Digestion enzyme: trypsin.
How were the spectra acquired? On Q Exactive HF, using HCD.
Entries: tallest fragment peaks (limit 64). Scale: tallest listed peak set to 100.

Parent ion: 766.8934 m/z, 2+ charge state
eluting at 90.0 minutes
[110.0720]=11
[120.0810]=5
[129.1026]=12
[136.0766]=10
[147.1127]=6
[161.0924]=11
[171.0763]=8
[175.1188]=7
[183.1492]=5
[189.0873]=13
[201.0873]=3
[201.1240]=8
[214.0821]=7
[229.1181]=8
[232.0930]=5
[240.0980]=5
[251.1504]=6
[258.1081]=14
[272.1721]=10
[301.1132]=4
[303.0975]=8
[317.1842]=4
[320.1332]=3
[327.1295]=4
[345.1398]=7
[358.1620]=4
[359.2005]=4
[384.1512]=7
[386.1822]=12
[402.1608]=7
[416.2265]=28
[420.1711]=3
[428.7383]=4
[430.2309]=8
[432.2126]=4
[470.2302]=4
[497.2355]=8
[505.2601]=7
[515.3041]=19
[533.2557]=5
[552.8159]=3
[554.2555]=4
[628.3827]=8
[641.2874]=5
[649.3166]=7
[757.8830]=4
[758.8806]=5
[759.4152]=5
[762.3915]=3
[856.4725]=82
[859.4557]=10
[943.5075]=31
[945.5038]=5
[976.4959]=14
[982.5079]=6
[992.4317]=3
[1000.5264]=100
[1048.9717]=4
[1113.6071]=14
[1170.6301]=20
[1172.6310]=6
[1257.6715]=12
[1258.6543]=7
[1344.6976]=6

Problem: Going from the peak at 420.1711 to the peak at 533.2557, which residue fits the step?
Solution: A difference of 113.0846 is observed; it matches leucine or isoleucine (L/I), residue mass 113.0841.

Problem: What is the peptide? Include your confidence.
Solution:
1. TSSSGLGSPMIVGSPR: very strong, 99%

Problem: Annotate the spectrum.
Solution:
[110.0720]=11 ?
[120.0810]=5 ?
[129.1026]=12 ?
[136.0766]=10 ?
[147.1127]=6 ?
[161.0924]=11 a2
[171.0763]=8 b2-H2O
[175.1188]=7 y1
[183.1492]=5 ?
[189.0873]=13 b2
[201.0873]=3 ?
[201.1240]=8 ?
[214.0821]=7 int(SSG-H2O)
[229.1181]=8 ?
[232.0930]=5 int(SSG)
[240.0980]=5 ?
[251.1504]=6 ?
[258.1081]=14 b3-H2O
[272.1721]=10 y2
[301.1132]=4 ?
[303.0975]=8 ?
[317.1842]=4 ?
[320.1332]=3 ?
[327.1295]=4 ?
[345.1398]=7 b4-H2O
[358.1620]=4 ?
[359.2005]=4 y3
[384.1512]=7 ?
[386.1822]=12 ?
[402.1608]=7 b5-H2O
[416.2265]=28 y4
[420.1711]=3 b5
[428.7383]=4 y8++
[430.2309]=8 ?
[432.2126]=4 ?
[470.2302]=4 ?
[497.2355]=8 ?
[505.2601]=7 a6
[515.3041]=19 ?
[533.2557]=5 b6
[552.8159]=3 ?
[554.2555]=4 ?
[628.3827]=8 y6
[641.2874]=5 ?
[649.3166]=7 ?
[757.8830]=4 precursor-H2O++
[758.8806]=5 ?
[759.4152]=5 y7
[762.3915]=3 ?
[856.4725]=82 y8
[859.4557]=10 ?
[943.5075]=31 y9
[945.5038]=5 ?
[976.4959]=14 ?
[982.5079]=6 y10-H2O
[992.4317]=3 ?
[1000.5264]=100 y10
[1048.9717]=4 ?
[1113.6071]=14 y11
[1170.6301]=20 y12
[1172.6310]=6 ?
[1257.6715]=12 y13
[1258.6543]=7 ?
[1344.6976]=6 y14

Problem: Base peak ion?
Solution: The ion at m/z 1000.5264 is y10, corresponding to the last 10 residues (GSPMIVGSPR), charge 1+.

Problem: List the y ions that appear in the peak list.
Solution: y1, y2, y3, y4, y6, y7, y8, y9, y10, y11, y12, y13 and y14.

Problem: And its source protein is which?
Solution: Myeloid-associated differentiation marker (MYADM, Q96S97), residues 15 to 30.